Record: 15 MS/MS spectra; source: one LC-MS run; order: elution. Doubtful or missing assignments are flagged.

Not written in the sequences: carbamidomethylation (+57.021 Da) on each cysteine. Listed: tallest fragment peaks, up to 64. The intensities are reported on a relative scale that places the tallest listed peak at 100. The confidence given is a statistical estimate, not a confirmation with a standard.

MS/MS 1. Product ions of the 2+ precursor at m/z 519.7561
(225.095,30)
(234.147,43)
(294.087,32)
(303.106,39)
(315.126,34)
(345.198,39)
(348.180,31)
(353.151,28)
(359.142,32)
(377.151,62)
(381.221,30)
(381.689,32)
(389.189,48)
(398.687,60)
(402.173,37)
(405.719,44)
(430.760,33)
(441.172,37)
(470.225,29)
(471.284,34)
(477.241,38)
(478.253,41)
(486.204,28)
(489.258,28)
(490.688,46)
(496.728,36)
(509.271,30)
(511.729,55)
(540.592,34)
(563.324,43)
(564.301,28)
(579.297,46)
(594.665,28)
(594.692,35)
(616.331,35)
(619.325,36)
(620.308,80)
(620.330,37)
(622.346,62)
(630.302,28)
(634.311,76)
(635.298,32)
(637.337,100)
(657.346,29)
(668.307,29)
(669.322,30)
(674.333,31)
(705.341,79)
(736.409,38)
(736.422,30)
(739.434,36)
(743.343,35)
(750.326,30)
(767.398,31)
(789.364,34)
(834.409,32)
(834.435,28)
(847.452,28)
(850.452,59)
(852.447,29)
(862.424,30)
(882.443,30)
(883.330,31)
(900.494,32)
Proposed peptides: {"GMNVQQHPK": "75%", "something else": "25%"}
Fragment matches:
b3: 303.106
y3: 381.221
b4: 402.173
y4: 509.271
y5-NH3: 620.308
y5: 637.337
y6: 736.409
y7: 850.452

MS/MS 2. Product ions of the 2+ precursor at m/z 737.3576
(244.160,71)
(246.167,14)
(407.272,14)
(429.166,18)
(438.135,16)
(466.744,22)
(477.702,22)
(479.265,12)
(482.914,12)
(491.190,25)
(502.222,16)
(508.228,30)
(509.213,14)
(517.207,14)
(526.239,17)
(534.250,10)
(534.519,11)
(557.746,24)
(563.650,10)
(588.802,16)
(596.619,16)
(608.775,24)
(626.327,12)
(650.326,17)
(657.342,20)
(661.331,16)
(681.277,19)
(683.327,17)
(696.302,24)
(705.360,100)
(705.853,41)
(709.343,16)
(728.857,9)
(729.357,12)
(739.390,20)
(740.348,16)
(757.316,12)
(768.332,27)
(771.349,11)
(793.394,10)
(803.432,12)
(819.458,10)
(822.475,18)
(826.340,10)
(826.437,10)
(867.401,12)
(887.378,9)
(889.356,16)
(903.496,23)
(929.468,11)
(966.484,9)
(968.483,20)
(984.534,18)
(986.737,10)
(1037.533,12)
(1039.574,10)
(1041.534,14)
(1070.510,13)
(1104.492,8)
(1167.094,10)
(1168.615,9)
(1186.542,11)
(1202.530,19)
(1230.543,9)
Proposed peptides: {"GGQGHAM[Oxidation]IVEAYPK": "80%", "something else": "20%"}
Fragment matches:
y2: 244.160
b6-NH3: 491.190
b6: 508.228
b11²⁺: 534.250
prec-CH4SO²⁺: 705.360
prec-NH3²⁺: 728.857
prec-NH3²⁺ 13C: 729.357
a8: 740.348
b8: 768.332
y7: 819.458
b9: 867.401
y8: 966.484
y9: 1037.533
b12: 1230.543

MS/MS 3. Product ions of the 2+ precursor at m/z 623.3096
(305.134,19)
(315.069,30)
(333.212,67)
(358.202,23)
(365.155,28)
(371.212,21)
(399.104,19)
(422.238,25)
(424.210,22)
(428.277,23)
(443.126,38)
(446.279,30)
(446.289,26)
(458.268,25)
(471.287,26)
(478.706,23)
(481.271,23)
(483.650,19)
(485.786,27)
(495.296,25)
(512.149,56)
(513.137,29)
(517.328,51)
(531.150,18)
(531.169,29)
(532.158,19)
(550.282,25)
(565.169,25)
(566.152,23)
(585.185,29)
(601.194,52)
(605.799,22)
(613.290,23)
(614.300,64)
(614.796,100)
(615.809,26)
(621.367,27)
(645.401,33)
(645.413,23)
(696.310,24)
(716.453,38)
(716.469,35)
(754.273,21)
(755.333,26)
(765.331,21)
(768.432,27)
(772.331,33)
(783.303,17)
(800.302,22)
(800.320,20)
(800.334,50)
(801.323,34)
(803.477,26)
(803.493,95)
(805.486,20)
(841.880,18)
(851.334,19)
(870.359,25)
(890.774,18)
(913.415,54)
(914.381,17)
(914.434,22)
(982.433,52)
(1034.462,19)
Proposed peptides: {"CGGGQ[Ammonia-loss]SAKALSVK": "60%", "something else": "40%"}
Fragment matches:
y3: 333.212
b8²⁺: 365.155
y4-H2O: 428.277
b5: 443.126
y4: 446.289
b6-H2O: 512.149
b6-NH3: 513.137
y5: 517.328
b7: 601.194
prec-H2O²⁺: 614.300
prec-NH3²⁺: 614.796
y6: 645.413
y7: 716.469
a9: 772.331
b9-NH3: 783.303
b9: 800.334
y8: 803.493
b10: 913.415
b11-H2O: 982.433

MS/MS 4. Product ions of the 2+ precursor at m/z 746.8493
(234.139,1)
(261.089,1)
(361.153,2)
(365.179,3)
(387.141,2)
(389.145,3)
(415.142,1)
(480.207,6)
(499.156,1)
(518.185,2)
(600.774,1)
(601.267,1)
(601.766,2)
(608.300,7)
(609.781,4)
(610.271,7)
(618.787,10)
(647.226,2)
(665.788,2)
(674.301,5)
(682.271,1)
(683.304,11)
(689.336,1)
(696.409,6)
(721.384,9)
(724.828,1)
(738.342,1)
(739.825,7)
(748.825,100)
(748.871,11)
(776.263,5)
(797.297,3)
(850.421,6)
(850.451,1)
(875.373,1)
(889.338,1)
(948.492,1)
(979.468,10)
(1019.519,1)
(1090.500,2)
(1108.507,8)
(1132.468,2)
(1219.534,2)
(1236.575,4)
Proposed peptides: {"DTAADAHDPARPGAK": "75%", "something else": "25%"}
Fragment matches:
b12-H2O²⁺: 600.774
b12-NH3²⁺: 601.267
b12-NH3²⁺ 13C: 601.766
b12²⁺: 609.781
b7: 682.271
y14²⁺: 689.336
y7: 696.409
prec-NH3²⁺: 738.342
b8: 797.297
y9: 948.492
y10: 1019.519

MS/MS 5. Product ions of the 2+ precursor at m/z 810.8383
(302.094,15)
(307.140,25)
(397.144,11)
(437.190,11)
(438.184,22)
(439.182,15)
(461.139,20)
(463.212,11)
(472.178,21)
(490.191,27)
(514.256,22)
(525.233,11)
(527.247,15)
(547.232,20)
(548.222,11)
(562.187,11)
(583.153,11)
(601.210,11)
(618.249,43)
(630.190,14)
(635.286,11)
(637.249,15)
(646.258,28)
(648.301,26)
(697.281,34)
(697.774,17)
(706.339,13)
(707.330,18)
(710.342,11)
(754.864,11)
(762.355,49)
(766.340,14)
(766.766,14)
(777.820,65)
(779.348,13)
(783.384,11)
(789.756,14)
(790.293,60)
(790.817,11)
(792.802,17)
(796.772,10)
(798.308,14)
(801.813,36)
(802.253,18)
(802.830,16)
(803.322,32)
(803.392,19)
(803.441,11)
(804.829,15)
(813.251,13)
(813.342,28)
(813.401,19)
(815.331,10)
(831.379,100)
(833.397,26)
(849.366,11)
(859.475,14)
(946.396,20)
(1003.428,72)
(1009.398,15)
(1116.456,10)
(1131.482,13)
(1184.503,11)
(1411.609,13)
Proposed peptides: {"IDTCQGDS[Dehydrated]GGPLMCK": "90%"}
Cleavages seen: 8 of 14
Fragment matches:
y2: 307.140
y3: 438.184
internal CQGD: 461.139
b4-H2O: 472.178
b4: 490.191
b5: 618.249
y12-H2O²⁺: 637.249
y12²⁺: 646.258
y7: 762.355
b7: 790.293
y8: 831.379
y9: 946.396
y10: 1003.428
y11: 1131.482

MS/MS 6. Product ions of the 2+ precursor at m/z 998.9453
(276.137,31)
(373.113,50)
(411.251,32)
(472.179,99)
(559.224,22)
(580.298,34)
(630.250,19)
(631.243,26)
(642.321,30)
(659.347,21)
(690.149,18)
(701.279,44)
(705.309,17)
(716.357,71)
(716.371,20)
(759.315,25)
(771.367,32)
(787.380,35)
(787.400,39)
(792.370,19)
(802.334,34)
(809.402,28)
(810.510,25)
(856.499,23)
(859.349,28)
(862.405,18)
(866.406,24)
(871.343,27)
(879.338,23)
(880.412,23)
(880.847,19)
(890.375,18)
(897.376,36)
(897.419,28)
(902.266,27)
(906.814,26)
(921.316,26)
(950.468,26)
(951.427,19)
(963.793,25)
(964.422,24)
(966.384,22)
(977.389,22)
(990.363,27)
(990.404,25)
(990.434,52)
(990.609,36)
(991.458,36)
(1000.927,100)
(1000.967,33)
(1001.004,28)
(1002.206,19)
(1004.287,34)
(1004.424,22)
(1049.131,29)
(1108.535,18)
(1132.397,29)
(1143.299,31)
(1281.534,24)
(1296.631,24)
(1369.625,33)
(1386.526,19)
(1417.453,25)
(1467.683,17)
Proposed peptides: {"PCDVSAATSSAYAGGEGIQR": "99%"}
Cleavages seen: 11 of 19
Fragment matches:
b3: 373.113
b4: 472.179
b5: 559.224
b6: 630.250
y6-NH3: 642.321
y6: 659.347
b7: 701.279
y7: 716.371
y8: 787.400
b8: 802.334
b9-H2O: 871.343
y9: 950.468
prec-NH3²⁺: 990.434
y11: 1108.535
b13: 1281.534
y13: 1296.631

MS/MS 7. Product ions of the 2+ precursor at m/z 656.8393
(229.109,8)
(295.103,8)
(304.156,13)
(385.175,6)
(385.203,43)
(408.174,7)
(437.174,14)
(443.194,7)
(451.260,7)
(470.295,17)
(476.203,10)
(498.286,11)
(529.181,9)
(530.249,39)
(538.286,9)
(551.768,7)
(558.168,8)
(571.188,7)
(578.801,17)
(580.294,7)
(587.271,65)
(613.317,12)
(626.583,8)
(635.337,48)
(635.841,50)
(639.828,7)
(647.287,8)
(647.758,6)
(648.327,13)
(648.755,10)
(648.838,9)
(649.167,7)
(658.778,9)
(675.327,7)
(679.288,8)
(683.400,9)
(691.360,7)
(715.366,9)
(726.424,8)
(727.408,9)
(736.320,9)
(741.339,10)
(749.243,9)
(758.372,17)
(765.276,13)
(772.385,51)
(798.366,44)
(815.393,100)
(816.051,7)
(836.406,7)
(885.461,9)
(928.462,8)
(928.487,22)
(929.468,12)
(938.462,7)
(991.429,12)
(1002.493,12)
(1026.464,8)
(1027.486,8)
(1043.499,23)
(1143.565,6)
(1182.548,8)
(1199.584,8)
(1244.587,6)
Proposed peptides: {"LGVDIGK[Carbamyl]GPEER": "90%"}
Cleavages seen: 8 of 11
Fragment matches:
y2: 304.156
b4: 385.203
a5: 470.295
b5: 498.286
y4: 530.249
y5: 587.271
prec-NH3²⁺: 648.327
y6-NH3: 741.339
y6: 758.372
y7-NH3: 798.366
y7: 815.393
y8: 928.487
y9-NH3: 1026.464
y9: 1043.499
y11-NH3: 1182.548
y11: 1199.584

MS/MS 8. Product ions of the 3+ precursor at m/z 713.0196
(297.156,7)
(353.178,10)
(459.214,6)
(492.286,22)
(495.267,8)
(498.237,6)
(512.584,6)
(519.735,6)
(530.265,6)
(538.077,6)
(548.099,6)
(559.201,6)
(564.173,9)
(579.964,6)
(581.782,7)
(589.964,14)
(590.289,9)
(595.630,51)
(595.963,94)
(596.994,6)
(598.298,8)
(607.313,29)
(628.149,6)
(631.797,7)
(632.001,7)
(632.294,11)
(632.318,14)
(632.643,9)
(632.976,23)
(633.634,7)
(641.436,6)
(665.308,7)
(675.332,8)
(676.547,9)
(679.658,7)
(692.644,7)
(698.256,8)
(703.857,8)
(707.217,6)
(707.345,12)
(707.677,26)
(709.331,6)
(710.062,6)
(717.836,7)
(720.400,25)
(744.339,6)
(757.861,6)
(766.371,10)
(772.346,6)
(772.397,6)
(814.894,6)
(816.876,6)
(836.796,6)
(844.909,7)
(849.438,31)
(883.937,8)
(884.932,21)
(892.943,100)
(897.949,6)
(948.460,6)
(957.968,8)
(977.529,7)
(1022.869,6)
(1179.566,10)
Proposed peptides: {"[Glu->pyro-Glu]-ELQPGSHVQSDKEIDAFVR": "35%", "something else": "65%"}
Fragment matches:
b3: 353.178
internal QSDK: 459.214
y4: 492.286
y10-NH3²⁺: 581.782
y5-NH3: 590.289
y16³⁺: 595.630
y16³⁺ 13C: 595.963
y5: 607.313
y12²⁺: 703.857
prec-NH3³⁺: 707.345
prec-NH3³⁺ 13C: 707.677
b13²⁺: 709.331
y6: 720.400
y13²⁺: 772.397
y7: 849.438
y16-H2O²⁺: 883.937
y16²⁺: 892.943
y17-NH3²⁺: 948.460
y8: 977.529

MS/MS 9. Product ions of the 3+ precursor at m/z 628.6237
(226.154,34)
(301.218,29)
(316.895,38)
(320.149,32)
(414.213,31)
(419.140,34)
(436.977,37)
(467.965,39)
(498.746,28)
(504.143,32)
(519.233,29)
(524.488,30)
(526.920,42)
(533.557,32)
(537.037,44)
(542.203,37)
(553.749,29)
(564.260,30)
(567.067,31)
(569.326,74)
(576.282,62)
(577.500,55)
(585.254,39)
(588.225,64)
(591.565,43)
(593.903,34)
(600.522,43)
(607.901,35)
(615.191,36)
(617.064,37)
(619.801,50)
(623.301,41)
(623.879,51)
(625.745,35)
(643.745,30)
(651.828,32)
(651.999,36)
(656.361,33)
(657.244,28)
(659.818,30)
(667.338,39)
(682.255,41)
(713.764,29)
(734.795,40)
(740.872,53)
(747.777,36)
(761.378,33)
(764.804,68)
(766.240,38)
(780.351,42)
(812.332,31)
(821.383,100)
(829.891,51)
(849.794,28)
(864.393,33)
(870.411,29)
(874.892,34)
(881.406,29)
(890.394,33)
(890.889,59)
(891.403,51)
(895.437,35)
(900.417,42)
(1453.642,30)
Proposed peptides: no confident match

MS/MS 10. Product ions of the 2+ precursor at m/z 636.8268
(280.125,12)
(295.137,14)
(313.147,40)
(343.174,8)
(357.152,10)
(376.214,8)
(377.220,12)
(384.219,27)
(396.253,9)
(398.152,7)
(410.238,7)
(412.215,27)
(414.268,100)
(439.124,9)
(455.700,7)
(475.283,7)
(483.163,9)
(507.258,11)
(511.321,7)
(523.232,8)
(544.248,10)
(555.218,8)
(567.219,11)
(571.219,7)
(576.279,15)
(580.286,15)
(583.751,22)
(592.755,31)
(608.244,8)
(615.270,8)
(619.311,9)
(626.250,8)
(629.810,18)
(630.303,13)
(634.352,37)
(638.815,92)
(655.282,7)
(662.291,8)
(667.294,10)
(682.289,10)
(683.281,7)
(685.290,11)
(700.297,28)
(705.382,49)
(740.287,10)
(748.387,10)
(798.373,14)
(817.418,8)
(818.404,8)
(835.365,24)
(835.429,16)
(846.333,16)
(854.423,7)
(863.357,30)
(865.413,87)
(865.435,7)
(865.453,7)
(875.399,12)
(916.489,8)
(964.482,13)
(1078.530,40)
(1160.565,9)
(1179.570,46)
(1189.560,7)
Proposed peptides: {"LGGE[Dehydrated]VSCLVAGTK": "30%", "something else": "70%"}
Fragment matches:
y4: 376.214
y5: 475.283
y12²⁺: 580.286
b7: 685.290
b8: 798.373
y8-H2O: 817.418
y8-NH3: 818.404
y8: 835.429
y9-H2O: 916.489

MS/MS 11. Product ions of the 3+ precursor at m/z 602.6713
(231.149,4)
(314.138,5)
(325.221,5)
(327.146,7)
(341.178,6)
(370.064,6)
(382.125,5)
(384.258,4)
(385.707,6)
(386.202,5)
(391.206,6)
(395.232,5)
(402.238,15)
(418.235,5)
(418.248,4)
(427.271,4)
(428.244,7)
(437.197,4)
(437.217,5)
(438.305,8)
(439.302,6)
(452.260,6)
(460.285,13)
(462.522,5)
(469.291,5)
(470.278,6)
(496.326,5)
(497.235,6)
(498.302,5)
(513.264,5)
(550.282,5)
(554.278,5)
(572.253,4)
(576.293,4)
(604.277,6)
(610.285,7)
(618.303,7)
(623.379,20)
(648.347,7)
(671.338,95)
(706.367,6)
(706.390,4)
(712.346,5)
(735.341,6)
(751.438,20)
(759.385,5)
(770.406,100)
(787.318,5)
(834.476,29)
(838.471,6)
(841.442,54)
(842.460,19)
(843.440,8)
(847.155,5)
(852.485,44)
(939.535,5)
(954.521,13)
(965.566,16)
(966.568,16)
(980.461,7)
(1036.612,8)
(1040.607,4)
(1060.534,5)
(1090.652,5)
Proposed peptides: {"KPVLGQAGTLAVGTE[Dehydrated]GGLR": "50%", "KPVLGQAGTLAVGT[Dehydrated]EGGLR": "40%"}
Fragment matches for the leading candidate:
b3: 325.221
y8²⁺: 385.707
y4: 402.238
b9-NH3²⁺: 418.235
b4: 438.305
b6: 623.379
y7: 671.338
b8: 751.438
y8: 770.406
b9-H2O: 834.476
y9: 841.442
b9: 852.485
y10: 954.521
b10: 965.566
b10 13C: 966.568
b11: 1036.612

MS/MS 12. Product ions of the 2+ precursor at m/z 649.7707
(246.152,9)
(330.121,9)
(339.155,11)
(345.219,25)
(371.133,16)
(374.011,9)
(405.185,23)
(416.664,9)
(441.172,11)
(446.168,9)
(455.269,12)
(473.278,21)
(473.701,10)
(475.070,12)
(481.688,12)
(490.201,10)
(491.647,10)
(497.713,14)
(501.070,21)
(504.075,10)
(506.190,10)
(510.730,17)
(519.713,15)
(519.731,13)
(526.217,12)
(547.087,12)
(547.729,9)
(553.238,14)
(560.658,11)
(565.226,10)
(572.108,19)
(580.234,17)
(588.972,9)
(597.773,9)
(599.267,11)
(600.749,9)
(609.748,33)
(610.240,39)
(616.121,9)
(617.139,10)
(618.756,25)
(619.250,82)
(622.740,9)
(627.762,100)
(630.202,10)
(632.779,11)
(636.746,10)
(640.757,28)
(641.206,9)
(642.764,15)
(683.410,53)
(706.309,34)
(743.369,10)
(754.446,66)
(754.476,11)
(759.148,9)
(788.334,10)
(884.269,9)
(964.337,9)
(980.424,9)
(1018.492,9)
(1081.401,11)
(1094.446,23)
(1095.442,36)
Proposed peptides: no confident match

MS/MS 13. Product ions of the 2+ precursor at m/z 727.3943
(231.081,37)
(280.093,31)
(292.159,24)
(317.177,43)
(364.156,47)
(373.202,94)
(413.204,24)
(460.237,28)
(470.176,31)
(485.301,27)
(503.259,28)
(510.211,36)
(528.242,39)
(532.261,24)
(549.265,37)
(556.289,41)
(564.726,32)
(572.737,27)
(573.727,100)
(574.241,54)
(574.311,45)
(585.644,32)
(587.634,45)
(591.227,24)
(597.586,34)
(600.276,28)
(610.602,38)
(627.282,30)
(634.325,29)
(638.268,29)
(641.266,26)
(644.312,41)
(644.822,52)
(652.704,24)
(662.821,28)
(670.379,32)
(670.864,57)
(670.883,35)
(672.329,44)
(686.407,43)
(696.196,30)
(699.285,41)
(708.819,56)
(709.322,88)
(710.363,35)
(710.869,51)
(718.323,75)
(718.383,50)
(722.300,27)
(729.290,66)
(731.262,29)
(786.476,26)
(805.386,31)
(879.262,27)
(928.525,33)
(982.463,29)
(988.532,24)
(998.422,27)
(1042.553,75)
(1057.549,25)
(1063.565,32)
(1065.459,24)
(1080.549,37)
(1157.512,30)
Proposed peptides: {"NPSINQ[Deamidated]ILLSPEK": "20%", "NPSIN[Deamidated]QILLSPEK": "5%", "something else": "75%"}
Fragment matches for the leading candidate:
y3: 373.202
y4: 460.237
y5-NH3: 556.289
b6-NH3: 638.268
y12²⁺: 670.379
y12²⁺ 13C: 670.883
y6: 686.407
prec-H2O²⁺: 718.383
y8: 928.525
y9: 1042.553
b10-H2O: 1063.565

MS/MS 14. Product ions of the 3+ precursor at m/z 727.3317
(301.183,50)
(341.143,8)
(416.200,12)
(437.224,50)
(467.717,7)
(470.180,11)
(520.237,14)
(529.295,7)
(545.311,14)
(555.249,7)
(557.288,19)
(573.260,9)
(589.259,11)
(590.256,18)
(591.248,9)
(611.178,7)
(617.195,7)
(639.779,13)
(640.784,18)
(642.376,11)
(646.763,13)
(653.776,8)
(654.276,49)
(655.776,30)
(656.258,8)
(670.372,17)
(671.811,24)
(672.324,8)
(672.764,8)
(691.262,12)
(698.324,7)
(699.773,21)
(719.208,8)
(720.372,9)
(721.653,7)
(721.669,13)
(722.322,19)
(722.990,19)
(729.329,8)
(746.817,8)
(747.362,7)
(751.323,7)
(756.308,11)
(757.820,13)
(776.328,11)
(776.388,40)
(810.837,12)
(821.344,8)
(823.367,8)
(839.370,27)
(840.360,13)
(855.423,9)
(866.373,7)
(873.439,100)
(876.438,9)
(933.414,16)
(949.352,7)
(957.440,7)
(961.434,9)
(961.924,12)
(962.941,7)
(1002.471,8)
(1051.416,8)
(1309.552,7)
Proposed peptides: {"CLALEAEESSSEDGLQGEVR via the M+1 peak": "30%", "NNDVWQNHEAVPGRAEDTK": "5%", "something else": "65%"}
Fragment matches for the leading candidate:
y8²⁺: 437.224
y8-H2O: 855.423
y8: 873.439
y9: 1002.471

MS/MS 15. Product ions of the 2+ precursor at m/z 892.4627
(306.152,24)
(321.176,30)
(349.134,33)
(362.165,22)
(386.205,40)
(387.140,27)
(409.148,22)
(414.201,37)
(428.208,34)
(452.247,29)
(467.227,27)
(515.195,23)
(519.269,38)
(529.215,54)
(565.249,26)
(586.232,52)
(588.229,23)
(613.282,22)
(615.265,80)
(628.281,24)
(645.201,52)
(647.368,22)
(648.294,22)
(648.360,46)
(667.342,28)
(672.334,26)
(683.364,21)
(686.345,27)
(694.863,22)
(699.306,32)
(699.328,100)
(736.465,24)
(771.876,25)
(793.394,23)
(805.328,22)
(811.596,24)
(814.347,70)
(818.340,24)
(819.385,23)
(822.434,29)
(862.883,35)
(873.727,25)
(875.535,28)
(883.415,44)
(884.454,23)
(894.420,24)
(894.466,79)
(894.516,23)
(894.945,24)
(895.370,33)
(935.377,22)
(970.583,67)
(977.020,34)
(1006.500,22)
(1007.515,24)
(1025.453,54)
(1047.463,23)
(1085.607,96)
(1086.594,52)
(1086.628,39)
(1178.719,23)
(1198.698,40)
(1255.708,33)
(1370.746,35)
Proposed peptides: {"AAAEADGIDPLINVLSSK": "90%"}
Cleavages seen: 7 of 17
Fragment matches:
y3: 321.176
b5: 414.201
b6: 529.215
b7: 586.232
y6: 647.368
b8: 699.328
b9: 814.347
y9: 970.583
b11-H2O: 1006.500
y10: 1085.607
y11: 1198.698
y12: 1255.708
y13: 1370.746

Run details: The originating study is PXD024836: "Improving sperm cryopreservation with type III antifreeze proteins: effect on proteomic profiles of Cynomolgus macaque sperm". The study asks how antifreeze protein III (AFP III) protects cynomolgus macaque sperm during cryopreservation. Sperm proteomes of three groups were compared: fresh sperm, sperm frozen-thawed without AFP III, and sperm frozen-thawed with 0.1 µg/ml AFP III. Conditions of this sample: organism: Macaca fascicularis; material: sperm. Digestion protease: trypsin. MS used: timsTOF Pro.